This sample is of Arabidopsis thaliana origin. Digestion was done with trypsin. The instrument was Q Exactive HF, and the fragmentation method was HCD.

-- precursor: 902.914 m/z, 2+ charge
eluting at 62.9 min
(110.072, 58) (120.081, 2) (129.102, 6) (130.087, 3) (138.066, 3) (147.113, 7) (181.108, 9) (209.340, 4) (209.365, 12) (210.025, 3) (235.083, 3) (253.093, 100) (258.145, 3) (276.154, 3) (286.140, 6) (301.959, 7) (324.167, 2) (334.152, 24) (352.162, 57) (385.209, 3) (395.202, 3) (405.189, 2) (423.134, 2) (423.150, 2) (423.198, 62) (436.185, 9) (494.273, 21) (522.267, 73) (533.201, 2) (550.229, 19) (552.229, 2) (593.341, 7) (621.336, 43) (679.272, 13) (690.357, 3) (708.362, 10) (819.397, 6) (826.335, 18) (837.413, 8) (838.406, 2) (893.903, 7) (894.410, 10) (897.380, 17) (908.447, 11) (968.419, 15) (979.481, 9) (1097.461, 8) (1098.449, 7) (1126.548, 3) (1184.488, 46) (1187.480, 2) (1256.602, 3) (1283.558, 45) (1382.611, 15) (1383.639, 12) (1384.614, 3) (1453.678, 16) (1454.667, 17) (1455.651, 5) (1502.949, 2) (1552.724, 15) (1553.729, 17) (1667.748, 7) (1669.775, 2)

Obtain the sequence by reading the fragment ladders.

The uncharged mass of the precursor at m/z 902.914 (2+) is 1803.813 Da.

y ladder (C-terminus first), start = water + proton (19.018):
y1 147.113: +128.095 = K
y2 276.154: +129.041 = E
y3 436.185: +160.031 = C(+57.02)
y4 550.229: +114.044 = N
y5 679.272: +129.043 = E
y6 826.335: +147.063 = F
y7 897.380: +71.045 = A
y8 968.419: +71.039 = A
y9 1097.461: +129.042 = E
y10 1184.488: +87.027 = S
y11 1283.558: +99.070 = V
y12 1382.611: +99.053 = V
y14 1552.724: +170.113 = possibly A + V, or G + L/I
y15 1667.748: +115.024 = D
From the last y ion up to MH+: 137.07 = H

b fragments, read from the N-terminus, starting with one proton (1.007):
b2 253.093: +252.086 = possibly D + H
b3 352.162: +99.069 = V
b4 423.198: +71.036 = A
b5 522.267: +99.069 = V
b6 621.336: +99.069 = V
b7 708.362: +87.026 = S
b8 837.413: +129.051 = E
b9 908.447: +71.034 = A
b10 979.481: +71.034 = A
b11 1126.548: +147.067 = F

Match = HDVAVVSEAAFENC[+57.0215]EK, mass (calc.) = 1803.810 Da.

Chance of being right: 99%
Ion assignments: 110.072: immonium H | 120.081: immonium F | 129.102: y1-H2O | 130.087: y1-NH3 | 147.113: y1 | 235.083: b2-H2O | 253.093: b2 | 258.145: y2-H2O | 276.154: y2 | 286.140: internal-DVA | 324.167: a3 | 334.152: b3-H2O | 352.162: b3 | 385.209: internal-DVAV | 395.202: a4 | 405.189: b4-H2O | 423.198: b4 | 436.185: y3 | 494.273: a5 | 522.267: b5 | 533.201: y4-NH3 | 550.229: y4 | 593.341: a6 | 621.336: b6 | 679.272: y5 | 690.357: b7-H2O | 708.362: b7 | 819.397: b8-H2O | 826.335: y6 | 837.413: b8 | 893.903: p-H2O^2 | 894.410: p-NH3^2 | 897.380: y7 | 908.447: b9 | 968.419: y8 | 979.481: b10 | 1097.461: y9 | 1126.548: b11 | 1184.488: y10 | 1283.558: y11 | 1382.611: y12 | 1453.678: y13 | 1552.724: y14 | 1553.729: y14 M+1 | 1667.748: y15